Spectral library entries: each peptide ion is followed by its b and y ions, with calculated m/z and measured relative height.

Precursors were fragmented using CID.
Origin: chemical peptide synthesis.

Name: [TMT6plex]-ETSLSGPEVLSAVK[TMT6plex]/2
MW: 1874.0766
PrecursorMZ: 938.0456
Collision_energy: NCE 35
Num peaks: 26
359.213 25 b1
376.276 70 y1
460.260 17 b2
475.344 37 y2
546.381 29 y3
547.292 50 b3
633.413 69 y4
660.377 70 b4
746.497 80 y5
747.409 100 b5
804.430 66 b6
845.566 33 y6
901.483 5 b7
974.608 4 y7
1030.525 59 b8
1071.661 60 y8
1128.683 85 y9
1129.594 95 b9
1215.715 88 y10
1242.678 42 b10
1328.799 21 y11
1329.710 24 b11
1400.747 20 b12
1415.831 16 y12
1499.815 42 b13
1516.878 25 y13

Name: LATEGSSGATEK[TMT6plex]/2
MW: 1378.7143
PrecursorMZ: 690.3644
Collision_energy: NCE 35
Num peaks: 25
286.176 3 b3
376.276 53 y1
411.232 1 y6^2
415.219 8 b4
454.748 3 y7^2
472.240 5 b5
483.259 8 y8^2
505.318 49 y2
547.780 18 y9^2
559.272 9 b6
598.304 76 y10^2
606.366 100 y3
633.822 6 y11^2
646.304 17 b7
677.403 35 y4
703.326 4 b8
734.425 90 y5
774.363 20 b9
821.457 59 y6
875.411 14 b10
908.489 32 y7
965.510 66 y8
1004.453 18 b11
1094.553 8 y9
1195.600 3 y10

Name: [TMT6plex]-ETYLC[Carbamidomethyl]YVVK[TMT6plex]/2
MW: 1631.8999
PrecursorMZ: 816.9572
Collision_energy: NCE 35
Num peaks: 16
359.213 41 b1
376.276 92 y1
460.260 25 b2
475.344 75 y2
574.413 44 y3
623.324 66 b3
736.408 80 b4
737.476 75 y4
896.439 57 b5
897.507 100 y5
1010.591 51 y6
1059.502 51 b6
1158.570 83 b7
1173.654 33 y7
1257.639 86 b8
1274.702 67 y8